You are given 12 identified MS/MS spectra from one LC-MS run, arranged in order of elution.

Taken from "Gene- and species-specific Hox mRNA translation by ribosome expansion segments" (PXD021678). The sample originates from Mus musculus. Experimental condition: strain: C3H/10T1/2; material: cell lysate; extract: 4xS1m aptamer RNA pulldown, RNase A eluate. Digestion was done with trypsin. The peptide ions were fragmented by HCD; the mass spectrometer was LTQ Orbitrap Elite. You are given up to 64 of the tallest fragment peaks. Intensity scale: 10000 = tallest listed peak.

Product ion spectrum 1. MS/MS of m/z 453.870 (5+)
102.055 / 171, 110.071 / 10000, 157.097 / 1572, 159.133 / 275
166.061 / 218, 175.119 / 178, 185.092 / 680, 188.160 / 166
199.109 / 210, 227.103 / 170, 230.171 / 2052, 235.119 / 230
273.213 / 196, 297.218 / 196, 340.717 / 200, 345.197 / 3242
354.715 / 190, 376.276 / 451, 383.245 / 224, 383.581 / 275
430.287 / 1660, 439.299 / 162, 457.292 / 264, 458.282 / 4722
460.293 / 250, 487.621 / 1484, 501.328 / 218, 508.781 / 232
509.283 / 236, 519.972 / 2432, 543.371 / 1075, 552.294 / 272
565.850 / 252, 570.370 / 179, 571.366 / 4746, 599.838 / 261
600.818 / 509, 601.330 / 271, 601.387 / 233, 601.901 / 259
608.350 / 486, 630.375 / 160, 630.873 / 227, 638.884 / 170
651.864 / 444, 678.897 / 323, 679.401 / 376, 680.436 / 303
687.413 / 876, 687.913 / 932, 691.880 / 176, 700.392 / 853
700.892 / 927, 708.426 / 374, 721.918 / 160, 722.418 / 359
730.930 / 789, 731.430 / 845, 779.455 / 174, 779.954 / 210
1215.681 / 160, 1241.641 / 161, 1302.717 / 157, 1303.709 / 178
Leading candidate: [+229.1629]-DLLHPSPEEEK[+229.1629]RK[+229.1629]
How sure: 0.99
Peak labels: imm H = 110.07 | b3 = 571.37 | b2 = 458.28 | b1 = 345.20 | y9³⁺ = 519.97 | tag ion = 230.17 | a2 = 430.29 | internal PS-CO = 157.10 | y8³⁺ = 487.62 | a3 = 543.37 | y7²⁺ M+1 = 687.91 | y7²⁺ = 687.41 | y8²⁺ M+1 = 731.43 | y8²⁺ = 730.93 | internal PS = 185.09 | y1 = 376.28 | y7-NH3²⁺ M+1 = 679.40 | b4 = 708.43 | y8-NH3²⁺ = 722.42 | y7-NH3²⁺ = 678.90 | y5³⁺ M+1 = 383.58 | y5-NH3²⁺ = 565.85 | internal HP = 235.12 | y6-NH3²⁺ M+1 = 630.87 | y5³⁺ = 383.25 | y4-NH3²⁺ = 501.33 | internal PE-CO = 199.11 | y9²⁺ M+1 = 779.95 | y3³⁺ = 297.22 | b4²⁺ = 354.72 | y9²⁺ = 779.46 | imm E = 102.06 | internal PE = 227.10 | y6²⁺ = 638.88 | y6-NH3²⁺ = 630.38 | y8-H2O²⁺ = 721.92

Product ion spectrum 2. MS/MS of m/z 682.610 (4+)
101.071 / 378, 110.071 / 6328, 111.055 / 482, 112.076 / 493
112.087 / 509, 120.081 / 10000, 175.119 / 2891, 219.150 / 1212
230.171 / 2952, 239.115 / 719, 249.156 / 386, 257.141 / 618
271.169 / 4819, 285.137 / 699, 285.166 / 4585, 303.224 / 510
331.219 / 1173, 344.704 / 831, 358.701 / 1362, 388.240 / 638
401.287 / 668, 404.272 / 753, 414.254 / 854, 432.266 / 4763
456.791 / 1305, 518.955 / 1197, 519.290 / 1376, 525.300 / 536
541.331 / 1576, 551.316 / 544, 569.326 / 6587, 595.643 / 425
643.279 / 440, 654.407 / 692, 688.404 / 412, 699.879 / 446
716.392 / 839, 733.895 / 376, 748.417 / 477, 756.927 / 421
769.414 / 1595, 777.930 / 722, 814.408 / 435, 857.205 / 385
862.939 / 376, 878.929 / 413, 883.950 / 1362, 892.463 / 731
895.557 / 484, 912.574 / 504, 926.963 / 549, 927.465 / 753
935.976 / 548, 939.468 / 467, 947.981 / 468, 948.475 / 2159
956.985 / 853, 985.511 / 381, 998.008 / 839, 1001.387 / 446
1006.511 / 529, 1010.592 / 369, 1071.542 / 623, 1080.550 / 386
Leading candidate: [+229.1629]-TTHFVEGGDAGNREDQINRLIR
How sure: 0.90
Peak labels: imm F = 120.08 | b3 = 569.33 | imm H = 110.07 | b2 = 432.27 | b3²⁺ = 285.17 | tag ion = 230.17 | y1 = 175.12 | y17-NH3²⁺ = 948.48 | y13-NH3²⁺ = 769.41 | a3 = 541.33 | y13³⁺ M+1 = 519.29 | b4²⁺ = 358.70 | y16-NH3²⁺ = 883.95 | y7²⁺ = 456.79 | y13³⁺ = 518.96 | b1 = 331.22 | b2-H2O = 414.25 | y17²⁺ = 956.99 | y18-NH3²⁺ = 998.01 | b4 = 716.39 | a2 = 404.27 | y16²⁺ = 892.46 | y13²⁺ = 777.93 | internal TH = 239.12 | internal HF = 285.14 | y5-NH3 = 654.41 | y3 = 401.29 | y19-NH3²⁺ = 1071.54 | internal HF-CO = 257.14 | b3-H2O = 551.32 | y18²⁺ = 1006.51 | a1 = 303.22 | imm R-NH3 = 112.09 | y7 = 912.57 | y7-NH3 = 895.56 | y17-H2O²⁺ = 947.98 | a4 = 688.40 | imm Q = 101.07 | y12-NH3²⁺ = 733.90

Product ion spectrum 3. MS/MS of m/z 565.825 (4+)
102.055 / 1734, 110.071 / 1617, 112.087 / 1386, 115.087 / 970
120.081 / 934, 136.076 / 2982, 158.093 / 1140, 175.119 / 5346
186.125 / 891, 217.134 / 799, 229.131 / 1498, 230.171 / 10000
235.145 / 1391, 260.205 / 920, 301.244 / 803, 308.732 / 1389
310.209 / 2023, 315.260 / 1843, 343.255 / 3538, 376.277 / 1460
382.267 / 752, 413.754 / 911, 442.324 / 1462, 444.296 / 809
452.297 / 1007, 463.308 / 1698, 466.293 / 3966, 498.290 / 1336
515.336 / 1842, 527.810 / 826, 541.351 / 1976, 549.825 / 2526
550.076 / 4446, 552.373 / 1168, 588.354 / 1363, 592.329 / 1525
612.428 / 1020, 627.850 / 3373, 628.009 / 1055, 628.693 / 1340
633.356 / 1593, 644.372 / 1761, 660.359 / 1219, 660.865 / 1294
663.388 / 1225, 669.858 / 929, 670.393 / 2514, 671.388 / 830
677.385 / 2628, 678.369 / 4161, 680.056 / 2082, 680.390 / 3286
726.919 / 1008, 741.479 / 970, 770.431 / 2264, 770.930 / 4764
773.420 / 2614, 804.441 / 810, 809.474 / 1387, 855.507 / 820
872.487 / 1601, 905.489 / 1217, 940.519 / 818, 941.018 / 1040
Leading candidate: [+229.1629]-M[+15.9949]K[+229.1629]FNPFVTSDRSK[+229.1629]
How sure: 0.90
Peak labels: tag ion = 230.17 | p-CH4SO⁴⁺ M+1 = 550.08 | p-CH4SO⁴⁺ = 549.83 | y3²⁺ = 310.21 | y2 = 463.31 | y9²⁺ = 633.36 | y1 = 376.28 | imm R-NH3 = 112.09 | y12³⁺ = 628.69 | b4²⁺ = 498.29 | y6-NH3 = 905.49 | imm F = 120.08 | y5-NH3 = 804.44
Likely co-fragmented peptide: [+229.1629]-LPTERVEEAVVAR, charge 3, m/z 566.66; its peaks: y1 = 175.12 | y4 = 444.30 | b3 = 541.35 | y6 = 644.37 | b4 = 670.39 | y7 = 773.42 | y8 = 872.49

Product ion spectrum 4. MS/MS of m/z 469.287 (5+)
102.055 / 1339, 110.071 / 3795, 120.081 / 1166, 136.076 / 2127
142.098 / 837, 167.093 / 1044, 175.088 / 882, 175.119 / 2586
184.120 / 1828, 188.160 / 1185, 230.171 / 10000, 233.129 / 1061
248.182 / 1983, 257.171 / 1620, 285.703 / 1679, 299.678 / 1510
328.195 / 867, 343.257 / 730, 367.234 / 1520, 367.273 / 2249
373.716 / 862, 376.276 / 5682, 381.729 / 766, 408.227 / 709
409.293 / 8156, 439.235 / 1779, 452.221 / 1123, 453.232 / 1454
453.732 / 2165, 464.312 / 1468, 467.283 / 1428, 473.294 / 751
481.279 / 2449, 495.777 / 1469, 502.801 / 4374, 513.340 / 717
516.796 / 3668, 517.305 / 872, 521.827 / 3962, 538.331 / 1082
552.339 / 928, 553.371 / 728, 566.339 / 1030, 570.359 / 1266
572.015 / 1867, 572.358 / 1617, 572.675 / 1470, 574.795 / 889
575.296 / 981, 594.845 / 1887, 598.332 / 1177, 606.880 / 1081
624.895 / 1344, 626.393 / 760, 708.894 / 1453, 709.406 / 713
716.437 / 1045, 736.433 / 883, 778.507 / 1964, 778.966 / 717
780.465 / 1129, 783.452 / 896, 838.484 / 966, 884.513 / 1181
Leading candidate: [+229.1629]-ALRYPMAVGLNK[+229.1629]GHK[+229.1629]
How sure: 0.99
Peak labels: tag ion = 230.17 | y1 = 376.28 | imm H = 110.07 | b7²⁺ = 516.80 | b6²⁺ = 481.28 | imm Y = 136.08 | b9²⁺ = 594.85 | b3²⁺ = 285.70 | y2²⁺ = 257.17 | b4²⁺ = 367.23 | y4²⁺ = 464.31 | y3 = 570.36 | b4-NH3 = 716.44 | b8²⁺ = 566.34 | b3-NH3 = 553.37 | y2 = 513.34

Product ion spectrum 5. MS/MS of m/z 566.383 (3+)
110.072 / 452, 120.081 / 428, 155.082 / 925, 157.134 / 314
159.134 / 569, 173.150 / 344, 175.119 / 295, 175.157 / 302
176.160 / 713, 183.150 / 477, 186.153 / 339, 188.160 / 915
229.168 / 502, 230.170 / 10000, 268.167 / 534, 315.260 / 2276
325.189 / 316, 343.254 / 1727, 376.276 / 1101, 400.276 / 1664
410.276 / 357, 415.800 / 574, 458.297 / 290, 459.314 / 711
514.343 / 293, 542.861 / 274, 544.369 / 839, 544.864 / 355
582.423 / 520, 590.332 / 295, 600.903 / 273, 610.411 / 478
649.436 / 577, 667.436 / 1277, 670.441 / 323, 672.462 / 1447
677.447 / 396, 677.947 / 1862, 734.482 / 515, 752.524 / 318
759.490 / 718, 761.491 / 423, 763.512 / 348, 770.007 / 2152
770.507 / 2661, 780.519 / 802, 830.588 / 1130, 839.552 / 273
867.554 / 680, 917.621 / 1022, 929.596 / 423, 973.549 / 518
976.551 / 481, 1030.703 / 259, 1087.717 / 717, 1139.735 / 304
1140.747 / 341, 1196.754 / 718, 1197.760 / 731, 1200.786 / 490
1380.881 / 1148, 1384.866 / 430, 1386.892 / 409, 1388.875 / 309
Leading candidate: [+229.1629]-IGPLGLSPK[+229.1629]K[+229.1629]
How sure: 0.99
Peak labels: tag ion = 230.17 | a1 = 315.26 | y9²⁺ = 677.95 | b1 = 343.25 | b2 = 400.28 | b5 = 667.44 | y3 = 830.59 | y1 = 376.28 | y4 = 917.62 | y6²⁺ = 544.37 | b6 = 780.52 | y6 = 1087.72 | y4²⁺ = 459.31 | b7 = 867.55 | y8²⁺ = 649.44 | y3²⁺ = 415.80 | internal GPL = 268.17 | a4 = 582.42 | b4 = 610.41 | a6 = 752.52 | internal GPLG = 325.19 | a7 = 839.55 | y7²⁺ = 600.90 | y5 = 1030.70

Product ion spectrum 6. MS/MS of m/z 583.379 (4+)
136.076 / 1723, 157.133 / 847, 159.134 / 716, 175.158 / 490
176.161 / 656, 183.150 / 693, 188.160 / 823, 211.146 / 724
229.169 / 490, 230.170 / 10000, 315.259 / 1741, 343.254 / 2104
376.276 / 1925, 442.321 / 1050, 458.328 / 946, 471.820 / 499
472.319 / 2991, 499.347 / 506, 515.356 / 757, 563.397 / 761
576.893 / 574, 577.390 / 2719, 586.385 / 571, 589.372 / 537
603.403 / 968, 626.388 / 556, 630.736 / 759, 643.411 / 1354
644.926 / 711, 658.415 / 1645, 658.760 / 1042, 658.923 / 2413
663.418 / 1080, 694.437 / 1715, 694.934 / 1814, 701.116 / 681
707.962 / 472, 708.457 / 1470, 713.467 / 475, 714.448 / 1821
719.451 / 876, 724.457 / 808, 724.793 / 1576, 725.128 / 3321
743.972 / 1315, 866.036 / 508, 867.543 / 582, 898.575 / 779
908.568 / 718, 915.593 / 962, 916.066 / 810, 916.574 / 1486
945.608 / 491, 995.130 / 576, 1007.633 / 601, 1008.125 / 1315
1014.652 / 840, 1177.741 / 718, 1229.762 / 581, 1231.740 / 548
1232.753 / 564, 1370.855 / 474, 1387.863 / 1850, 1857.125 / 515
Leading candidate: [+229.1629]-IVGSK[+229.1629]PLYVALAQRK[+229.1629]
How sure: 0.99
Peak labels: tag ion = 230.17 | b5²⁺ = 472.32 | b7²⁺ = 577.39 | b8²⁺ = 658.92 | b1 = 343.25 | y1 = 376.28 | y10 = 1387.86 | y4-NH3 = 714.45 | y10²⁺ M+1 = 694.93 | a1 = 315.26 | imm Y = 136.08 | y10²⁺ = 694.44 | y12²⁺ = 916.57 | b9²⁺ = 708.46 | y3-NH3 = 643.41 | b10²⁺ = 743.97 | y14³⁺ = 663.42 | b2 = 442.32 | y6 = 915.59 | y7 = 1014.65 | y6-NH3 = 898.58 | y2-NH3 = 515.36 | internal PL = 211.15 | y8 = 1177.74 | internal PL-CO = 183.15 | b4 = 586.39 | y8²⁺ = 589.37 | b3 = 499.35 | y4-H2O = 713.47 | y10-NH3 = 1370.86

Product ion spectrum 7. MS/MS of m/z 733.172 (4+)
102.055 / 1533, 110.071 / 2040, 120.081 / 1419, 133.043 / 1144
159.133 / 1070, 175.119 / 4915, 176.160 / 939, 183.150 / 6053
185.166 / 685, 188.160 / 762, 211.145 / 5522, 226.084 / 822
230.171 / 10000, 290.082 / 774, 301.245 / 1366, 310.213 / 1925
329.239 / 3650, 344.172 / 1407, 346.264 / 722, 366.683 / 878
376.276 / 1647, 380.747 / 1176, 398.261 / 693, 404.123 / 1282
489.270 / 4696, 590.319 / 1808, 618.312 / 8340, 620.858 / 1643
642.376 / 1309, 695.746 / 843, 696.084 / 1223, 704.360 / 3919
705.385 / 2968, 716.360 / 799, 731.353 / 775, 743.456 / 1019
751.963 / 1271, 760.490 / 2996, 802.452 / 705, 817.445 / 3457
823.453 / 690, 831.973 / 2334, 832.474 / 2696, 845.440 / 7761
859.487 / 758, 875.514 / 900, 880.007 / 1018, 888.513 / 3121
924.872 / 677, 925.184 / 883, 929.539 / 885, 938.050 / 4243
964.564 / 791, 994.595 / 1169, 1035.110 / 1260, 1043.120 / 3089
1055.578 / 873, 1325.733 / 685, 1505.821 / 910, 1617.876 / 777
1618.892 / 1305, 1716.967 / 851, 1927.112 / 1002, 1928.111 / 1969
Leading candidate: [+229.1629]-VC[+57.0215]ENIPIVLC[+57.0215]GNK[+229.1629]VDIK[+229.1629]DR
How sure: 0.99
Peak labels: tag ion = 230.17 | b3 = 618.31 | b5 = 845.44 | internal IP-CO = 183.15 | internal IP = 211.15 | y1 = 175.12 | b2 = 489.27 | y12²⁺ = 938.05 | b1 = 329.24 | a5 = 817.45 | y11²⁺ = 888.51 | y14²⁺ = 1043.12 | y4 = 760.49 | y10²⁺ M+1 = 832.47 | y10²⁺ = 831.97 | internal PIV = 310.21 | a3 = 590.32 | imm E = 102.06 | a1 = 301.25 | internal C[+57.0215]EN = 404.12 | y9²⁺ = 751.96 | y14³⁺ M+1 = 696.08 | y4²⁺ = 380.75 | y13²⁺ = 994.60 | imm C(cam) = 133.04 | y4-NH3 = 743.46 | y11-NH3²⁺ = 880.01 | y5 = 875.51 | y12-NH3²⁺ = 929.54 | b7 = 1055.58 | y14³⁺ = 695.75 | internal C[+57.0215]E = 290.08 | y10-NH3²⁺ = 823.45

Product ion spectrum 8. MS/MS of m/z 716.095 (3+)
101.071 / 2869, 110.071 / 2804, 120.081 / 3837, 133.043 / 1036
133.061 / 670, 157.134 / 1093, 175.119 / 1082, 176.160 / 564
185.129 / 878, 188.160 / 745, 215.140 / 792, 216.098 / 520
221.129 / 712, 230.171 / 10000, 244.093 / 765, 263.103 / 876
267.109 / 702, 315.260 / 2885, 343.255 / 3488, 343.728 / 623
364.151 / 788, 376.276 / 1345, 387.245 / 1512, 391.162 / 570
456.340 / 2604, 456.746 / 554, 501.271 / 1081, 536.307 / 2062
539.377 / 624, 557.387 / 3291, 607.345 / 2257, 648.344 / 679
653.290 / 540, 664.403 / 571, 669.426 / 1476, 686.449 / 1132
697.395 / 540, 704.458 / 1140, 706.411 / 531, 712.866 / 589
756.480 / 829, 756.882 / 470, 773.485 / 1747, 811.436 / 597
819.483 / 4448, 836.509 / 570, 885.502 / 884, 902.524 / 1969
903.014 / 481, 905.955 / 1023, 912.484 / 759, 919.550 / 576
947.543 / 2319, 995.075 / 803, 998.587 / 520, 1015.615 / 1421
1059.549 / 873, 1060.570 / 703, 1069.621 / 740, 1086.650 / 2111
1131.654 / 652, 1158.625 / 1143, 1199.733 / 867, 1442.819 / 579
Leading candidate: [+229.1629]-ILTFDQLALESPK[+229.1629]GR
How sure: 0.99
Peak labels: tag ion = 230.17 | b5 = 819.48 | imm F = 120.08 | b1 = 343.26 | b3 = 557.39 | a1 = 315.26 | imm Q = 101.07 | b2 = 456.34 | b6 = 947.54 | y8 = 1086.65 | y6 = 902.52 | y5 = 773.49 | y5²⁺ = 387.25 | y4-NH3 = 669.43 | y7 = 1015.62 | b4 = 704.46 | y4 = 686.45 | internal LA-CO = 157.13 | y1 = 175.12 | y6-NH3 = 885.50 | internal LA = 185.13 | internal FD = 263.10 | y9 = 1199.73 | internal LT = 215.14 | internal TFD = 364.15 | internal DQ = 244.09 | y8-NH3 = 1069.62 | b8 = 1131.65 | b3-H2O = 539.38 | y4²⁺ = 343.73 | y11 = 1442.82 | a6 = 919.55 | y10²⁺ = 664.40 | internal FDQ = 391.16 | y7-NH3 = 998.59 | internal DQ-CO = 216.10

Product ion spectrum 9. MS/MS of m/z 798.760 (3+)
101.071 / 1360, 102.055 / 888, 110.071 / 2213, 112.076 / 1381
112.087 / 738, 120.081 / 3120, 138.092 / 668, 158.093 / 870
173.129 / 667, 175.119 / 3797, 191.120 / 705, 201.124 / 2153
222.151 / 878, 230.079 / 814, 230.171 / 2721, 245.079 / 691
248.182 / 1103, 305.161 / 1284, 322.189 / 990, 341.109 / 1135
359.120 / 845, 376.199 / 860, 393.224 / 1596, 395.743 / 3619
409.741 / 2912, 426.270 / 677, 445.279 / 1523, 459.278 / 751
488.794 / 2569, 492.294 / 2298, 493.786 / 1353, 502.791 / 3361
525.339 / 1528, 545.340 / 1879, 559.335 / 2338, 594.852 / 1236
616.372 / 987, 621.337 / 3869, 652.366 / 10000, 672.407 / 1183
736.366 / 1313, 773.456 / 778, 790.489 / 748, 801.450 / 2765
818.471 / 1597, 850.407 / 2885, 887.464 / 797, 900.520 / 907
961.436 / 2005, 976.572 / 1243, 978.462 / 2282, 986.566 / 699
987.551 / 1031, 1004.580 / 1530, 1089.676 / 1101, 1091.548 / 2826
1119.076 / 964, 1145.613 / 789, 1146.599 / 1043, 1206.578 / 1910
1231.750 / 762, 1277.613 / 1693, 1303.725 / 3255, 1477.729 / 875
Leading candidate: [+229.1629]-GRVFEVSLADLQNDEVAFR
How sure: 0.99
Peak labels: b10²⁺ = 652.37 | y5 = 621.34 | y1 = 175.12 | b7²⁺ = 502.79 | b10 = 1303.73 | imm F = 120.08 | b5²⁺ = 409.74 | y7 = 850.41 | y9 = 1091.55 | b5-NH3 = 801.45 | tag ion = 230.17 | b8²⁺ = 559.34 | y4 = 492.29 | y8 = 978.46 | internal SL = 201.12 | y8-NH3 = 961.44 | y10 = 1206.58 | y11 = 1277.61 | b5 = 818.47 | y3 = 393.22 | b7 = 1004.58 | b3-NH3 = 525.34 | imm Q = 101.07 | b7-H2O²⁺ = 493.79 | y6 = 736.37 | y2-NH3 = 305.16 | b9²⁺ = 594.85 | b4-NH3 = 672.41 | internal NDE-H2O = 341.11 | b7-NH3 = 987.55 | y2 = 322.19 | b6-NH3 = 900.52 | imm E = 102.06 | b2²⁺ = 222.15 | y13 = 1477.73 | y1-NH3 = 158.09 | y3-NH3 = 376.20 | internal NDE = 359.12 | internal ND = 230.08 | b14²⁺ = 887.46 | b6²⁺ = 459.28 | imm R-NH3 = 112.09 | b7-H2O = 986.57 | internal DE = 245.08 | b2-NH3 = 426.27 | internal SL-CO = 173.13

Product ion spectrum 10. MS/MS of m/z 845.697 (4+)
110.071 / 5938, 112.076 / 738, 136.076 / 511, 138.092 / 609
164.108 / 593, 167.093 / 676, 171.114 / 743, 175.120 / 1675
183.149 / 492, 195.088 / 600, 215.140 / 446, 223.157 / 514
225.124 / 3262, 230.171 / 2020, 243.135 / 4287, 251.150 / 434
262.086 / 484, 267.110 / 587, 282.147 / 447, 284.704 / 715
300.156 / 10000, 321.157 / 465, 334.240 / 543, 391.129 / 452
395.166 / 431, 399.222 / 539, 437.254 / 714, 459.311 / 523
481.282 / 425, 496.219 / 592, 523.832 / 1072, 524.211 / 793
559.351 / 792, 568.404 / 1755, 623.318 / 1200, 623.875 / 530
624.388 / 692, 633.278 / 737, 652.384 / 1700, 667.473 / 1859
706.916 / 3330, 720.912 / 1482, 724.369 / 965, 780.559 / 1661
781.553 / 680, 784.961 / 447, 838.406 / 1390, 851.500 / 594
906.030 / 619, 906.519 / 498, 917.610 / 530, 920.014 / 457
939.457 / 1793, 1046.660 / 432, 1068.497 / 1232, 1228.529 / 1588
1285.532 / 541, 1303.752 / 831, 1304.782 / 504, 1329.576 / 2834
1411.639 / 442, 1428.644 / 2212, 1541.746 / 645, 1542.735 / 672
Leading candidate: [+42.0106]-SIGVPIK[+229.1629]VLHEAEGHIVTC[+57.0215]ETNTGEVYR
How sure: 0.99
Peak labels: b3 = 300.16 | imm H = 110.07 | b2 = 243.14 | b2-H2O = 225.12 | y11 = 1329.58 | y12 = 1428.64 | tag ion = 230.17 | internal VPIK[+229.1629] = 667.47 | y8 = 939.46 | internal PIK[+229.1629] = 568.40 | y1 = 175.12 | internal PIK[+229.1629]VL = 780.56 | y10 = 1228.53 | y7 = 838.41 | y9 = 1068.50 | y5 = 623.32 | y6 = 724.37 | internal IG = 171.11 | y3 = 437.25 | internal GH-CO = 167.09 | y13 = 1541.75 | internal GH = 195.09 | b14²⁺ = 851.50 | internal HE = 267.11 | b4 = 399.22 | internal PIK[+229.1629]VLH = 917.61 | internal LH-CO = 223.16 | imm Y = 136.08 | internal TC[+57.0215] = 262.09 | y2-NH3 = 321.16 | b15²⁺ = 920.01 | internal TC[+57.0215]E = 391.13 | b3-H2O = 282.15 | a2 = 215.14 | internal LH = 251.15 | internal AEGH = 395.17

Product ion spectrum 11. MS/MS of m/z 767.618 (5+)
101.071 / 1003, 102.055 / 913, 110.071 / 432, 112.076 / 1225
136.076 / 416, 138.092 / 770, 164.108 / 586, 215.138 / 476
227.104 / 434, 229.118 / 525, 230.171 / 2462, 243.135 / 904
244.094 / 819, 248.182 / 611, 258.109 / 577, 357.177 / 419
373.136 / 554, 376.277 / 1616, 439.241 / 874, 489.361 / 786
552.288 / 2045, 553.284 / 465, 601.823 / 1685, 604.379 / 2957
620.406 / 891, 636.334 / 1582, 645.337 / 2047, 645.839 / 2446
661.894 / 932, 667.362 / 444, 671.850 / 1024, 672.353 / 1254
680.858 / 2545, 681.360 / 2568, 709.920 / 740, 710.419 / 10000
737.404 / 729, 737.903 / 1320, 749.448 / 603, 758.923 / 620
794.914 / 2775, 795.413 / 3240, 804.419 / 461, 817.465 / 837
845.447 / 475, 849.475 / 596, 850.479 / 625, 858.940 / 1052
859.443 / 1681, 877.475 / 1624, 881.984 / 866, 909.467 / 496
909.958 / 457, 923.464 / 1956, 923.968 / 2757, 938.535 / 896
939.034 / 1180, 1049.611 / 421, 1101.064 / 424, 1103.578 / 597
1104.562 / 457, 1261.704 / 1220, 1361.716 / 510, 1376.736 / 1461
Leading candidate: [+229.1629]-RDNYVPEVSALDQEIIEVDPDTK[+229.1629]EMLK[+229.1629]
How sure: 0.99
Peak labels: y8²⁺ = 710.42 | b12²⁺ M+1 = 795.41 | y6²⁺ = 604.38 | b12²⁺ = 794.91 | b14²⁺ M+1 = 923.97 | b10²⁺ M+1 = 681.36 | b10²⁺ = 680.86 | tag ion = 230.17 | b9²⁺ M+1 = 645.84 | b9²⁺ = 645.34 | b7²⁺ = 552.29 | b14²⁺ = 923.46 | b8²⁺ = 601.82 | b13²⁺ M+1 = 859.44 | b5 = 877.48 | y1 = 376.28 | b9-H2O²⁺ = 636.33 | b10-H2O²⁺ M+1 = 672.35 | y12²⁺ M+1 = 939.03 | b13²⁺ = 858.94 | b10-H2O²⁺ = 671.85 | imm Q = 101.07 | y7²⁺ = 661.89 | imm E = 102.06 | internal EI = 243.14 | y12²⁺ = 938.54 | y3 = 620.41 | b5²⁺ = 439.24 | y11²⁺ = 881.98 | y10²⁺ = 817.47 | internal DQ = 244.09 | y2 = 489.36 | b11²⁺ = 737.40 | a5 M+1 = 850.48 | y9-H2O²⁺ = 758.92 | y4 = 749.45 | b7 = 1103.58 | a5 = 849.48 | internal QE = 258.11 | internal DQE = 373.14 | internal EV = 229.12 | internal EI-CO = 215.14 | internal PE = 227.10 | b17²⁺ = 1101.06 | internal LDQ = 357.18 | imm Y = 136.08

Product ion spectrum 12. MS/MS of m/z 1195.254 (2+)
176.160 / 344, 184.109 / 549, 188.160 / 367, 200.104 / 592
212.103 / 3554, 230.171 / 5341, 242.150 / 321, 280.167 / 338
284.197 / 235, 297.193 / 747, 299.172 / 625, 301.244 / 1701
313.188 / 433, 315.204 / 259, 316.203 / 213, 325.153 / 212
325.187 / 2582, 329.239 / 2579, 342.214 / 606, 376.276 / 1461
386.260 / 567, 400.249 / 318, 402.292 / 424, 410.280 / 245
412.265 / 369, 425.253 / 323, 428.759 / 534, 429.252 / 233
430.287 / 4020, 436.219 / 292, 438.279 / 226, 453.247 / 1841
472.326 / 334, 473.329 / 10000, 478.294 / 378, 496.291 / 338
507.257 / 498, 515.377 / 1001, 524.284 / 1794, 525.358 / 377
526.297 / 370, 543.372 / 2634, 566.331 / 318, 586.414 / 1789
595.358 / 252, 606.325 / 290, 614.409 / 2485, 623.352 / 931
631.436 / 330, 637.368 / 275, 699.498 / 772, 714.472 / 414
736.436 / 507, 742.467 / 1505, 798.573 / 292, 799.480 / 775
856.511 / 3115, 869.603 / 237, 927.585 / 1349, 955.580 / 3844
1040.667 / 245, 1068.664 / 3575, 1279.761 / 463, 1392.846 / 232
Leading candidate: [+229.1629]-VTIAQGGVLPNIQAVLLPK[+229.1629]
How sure: 0.99
Peak labels: y2 = 473.33 | tag ion = 230.17 | b2 = 430.29 | b8 = 955.58 | b9 = 1068.66 | internal PN = 212.10 | b7 = 856.51 | b3 = 543.37 | internal LPN = 325.19 | b1 = 329.24 | b4 = 614.41 | internal PNIQ = 453.25 | internal PNIQA = 524.28 | y3 = 586.41 | a1 = 301.24 | b5 = 742.47 | y1 = 376.28 | a8 = 927.59 | a3 = 515.38 | internal PNIQAV = 623.35 | y4 = 699.50 | internal QAV = 299.17 | internal AQ = 200.10 | internal PN-CO = 184.11 | b11 = 1279.76 | internal IAQ = 313.19 | a2 = 402.29 | a5 = 714.47 | b3-H2O = 525.36 | internal IQ = 242.15 | y5 = 798.57 | a9 = 1040.67 | y6 = 869.60 | internal AVL = 284.20 | b12 = 1392.85